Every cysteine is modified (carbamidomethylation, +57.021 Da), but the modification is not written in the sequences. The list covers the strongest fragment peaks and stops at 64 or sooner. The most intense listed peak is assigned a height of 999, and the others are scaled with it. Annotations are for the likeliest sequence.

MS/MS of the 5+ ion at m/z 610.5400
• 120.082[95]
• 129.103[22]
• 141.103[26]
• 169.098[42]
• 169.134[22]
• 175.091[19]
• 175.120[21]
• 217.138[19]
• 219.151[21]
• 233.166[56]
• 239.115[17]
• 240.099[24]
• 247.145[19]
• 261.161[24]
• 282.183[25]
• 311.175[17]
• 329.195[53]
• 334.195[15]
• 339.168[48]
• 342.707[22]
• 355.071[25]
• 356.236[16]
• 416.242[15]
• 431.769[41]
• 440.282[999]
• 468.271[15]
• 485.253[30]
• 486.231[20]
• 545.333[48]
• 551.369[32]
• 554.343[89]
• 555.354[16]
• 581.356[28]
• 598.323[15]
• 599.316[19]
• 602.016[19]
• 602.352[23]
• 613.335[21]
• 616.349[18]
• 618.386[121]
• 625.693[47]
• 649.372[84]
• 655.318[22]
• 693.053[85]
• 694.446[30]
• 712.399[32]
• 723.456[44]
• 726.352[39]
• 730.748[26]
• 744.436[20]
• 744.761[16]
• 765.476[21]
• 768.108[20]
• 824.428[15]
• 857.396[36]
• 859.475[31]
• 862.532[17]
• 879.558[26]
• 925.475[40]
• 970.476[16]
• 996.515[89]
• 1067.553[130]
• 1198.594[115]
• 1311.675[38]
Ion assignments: 175.120 y1+ +R, 329.195 y3+ +PG, 356.236 y6++ +ILR, 879.558 y8+ +PA, 440.282 y8++, 554.343 y10++ +ID, 602.016 y16+++, 625.693 y17+++ +A, 649.372 y18+++ +A, 693.053 y19+++ +M, 730.748 y20+++ +I, 485.253 b4+, 468.271 y4-NH3+, 581.356 y5-NH3+, 694.446 y6-NH3+, 765.476 y7-NH3+, 862.532 y8-NH3+, 431.769 y8-NH3++, 545.333 y10-H2O++, 141.103 internal PA-CO, 169.098 internal PA, 219.151 internal VF-CO, 233.166 internal FI-CO, 247.145 internal VF, 261.161 internal FI, 282.183 internal PAI, 551.369 internal PAILR, 120.082 Imm-F, 602.352 y16+++ isotope
Interpretation: EARQQVFIMAATNRPDIIDPAILRPGR
Confidence: high, 90%
Lower-ranked matches: none in contention
Mods: none | Precursor mass error: +6.1 ppm | Bond coverage: 11 of 26 | From protein: Nuclear valosin-containing protein-like (NVL, O15381) | Residues: 713-739 | Neutral mass: 3047.664 Da | Order taken from the database: E1-Q4, Q5-F7, T12-I17, I18-D19, P20-A21, I22-R24, P25-G26

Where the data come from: The analysed material came from Homo sapiens. MS/MS fragmentation: HCD.